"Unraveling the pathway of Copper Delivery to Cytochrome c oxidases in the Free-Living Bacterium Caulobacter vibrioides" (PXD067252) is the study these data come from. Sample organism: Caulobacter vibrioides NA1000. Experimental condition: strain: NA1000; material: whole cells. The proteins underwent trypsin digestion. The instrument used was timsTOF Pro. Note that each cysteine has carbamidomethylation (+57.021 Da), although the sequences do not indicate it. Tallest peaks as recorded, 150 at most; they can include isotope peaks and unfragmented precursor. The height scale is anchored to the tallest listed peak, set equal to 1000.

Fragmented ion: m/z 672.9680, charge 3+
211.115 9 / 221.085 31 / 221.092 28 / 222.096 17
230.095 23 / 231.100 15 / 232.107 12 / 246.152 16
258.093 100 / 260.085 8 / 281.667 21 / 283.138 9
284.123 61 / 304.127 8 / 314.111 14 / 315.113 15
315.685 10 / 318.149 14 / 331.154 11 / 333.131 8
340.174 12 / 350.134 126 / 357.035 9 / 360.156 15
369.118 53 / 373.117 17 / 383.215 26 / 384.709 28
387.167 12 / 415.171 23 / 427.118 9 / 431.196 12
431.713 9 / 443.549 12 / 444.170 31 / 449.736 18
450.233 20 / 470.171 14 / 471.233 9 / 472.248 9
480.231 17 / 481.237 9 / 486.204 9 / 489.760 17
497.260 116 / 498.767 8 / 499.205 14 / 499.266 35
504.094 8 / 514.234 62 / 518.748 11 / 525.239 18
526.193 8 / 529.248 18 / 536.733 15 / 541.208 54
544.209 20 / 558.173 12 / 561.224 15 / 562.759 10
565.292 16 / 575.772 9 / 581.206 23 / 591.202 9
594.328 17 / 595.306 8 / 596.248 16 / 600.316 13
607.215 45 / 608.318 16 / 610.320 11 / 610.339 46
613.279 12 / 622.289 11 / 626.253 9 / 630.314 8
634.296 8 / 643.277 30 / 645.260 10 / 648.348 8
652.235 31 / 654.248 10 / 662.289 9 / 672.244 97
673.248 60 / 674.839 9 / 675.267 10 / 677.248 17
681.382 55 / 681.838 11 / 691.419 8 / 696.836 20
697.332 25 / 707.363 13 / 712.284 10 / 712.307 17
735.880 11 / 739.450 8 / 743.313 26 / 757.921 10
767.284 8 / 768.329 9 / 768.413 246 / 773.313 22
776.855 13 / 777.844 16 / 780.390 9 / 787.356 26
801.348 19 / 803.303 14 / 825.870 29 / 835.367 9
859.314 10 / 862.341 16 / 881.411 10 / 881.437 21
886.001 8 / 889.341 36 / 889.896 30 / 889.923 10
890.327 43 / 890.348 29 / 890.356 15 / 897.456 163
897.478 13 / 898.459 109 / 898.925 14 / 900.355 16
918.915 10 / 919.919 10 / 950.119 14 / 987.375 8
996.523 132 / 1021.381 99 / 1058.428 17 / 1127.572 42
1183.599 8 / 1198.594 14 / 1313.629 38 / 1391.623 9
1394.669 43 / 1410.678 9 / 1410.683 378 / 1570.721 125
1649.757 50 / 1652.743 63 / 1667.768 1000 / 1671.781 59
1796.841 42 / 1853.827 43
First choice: YGEPCPDAMVESALNHAR, almost certain
Calculated mass: 2015.8829 Da | Backbone bonds with an ion: 16 of 17 | From protein: 4-hydroxy-3-methylbut-2-en-1-yl diphosphate synthase (flavodoxin) (ispG, Q9A9W0) | Location: 156-173 | Precursor neutral mass: 2015.882 Da | Residues whose order the peaks leave open: A17-R18
What each peak is: 221.092 (b2+); 230.095 (internal PC-CO); 246.152 (y2+); 258.093 (internal PC); 284.123 (internal GEP); 350.134 (b3+); 360.156 (internal MVE); 373.117 (internal CPD); 383.215 (y3+); 384.709 (y7++); 431.196 (internal AMVE); 470.171 (internal PCPD); 480.231 (y4-NH3+); 481.237 (y4-NH3+ 13C); 489.760 (y9-H2O++); 497.260 (y4+); 498.767 (y9++); 514.234 (internal PDAMV); 541.208 (internal PCPDA); 607.215 (b5+); 610.339 (y5+); 643.277 (internal PDAMVE); 672.244 (internal PCPDAM); 673.248 (internal PCPDAM 13C); 681.382 (y6+); 696.836 (y13-H2O++); 697.332 (y13-NH3++); 768.413 (y7+); 776.855 (y14-H2O++); 825.870 (y15-NH3++); 862.341 (a8+); 889.896 (y16-H2O++); 890.327 (b8+); 897.456 (y8+); 898.459 (y8+ 13C); 898.925 (y16++); 918.915 (y17-NH3++); 996.523 (y9+); 1021.381 (b9+); 1127.572 (y10+); 1198.594 (y11+); 1313.629 (y12+); 1410.683 (y13+); 1570.721 (y14+); 1649.757 (y15-H2O+); 1667.768 (y15+); 1796.841 (y16+); 1853.827 (y17+)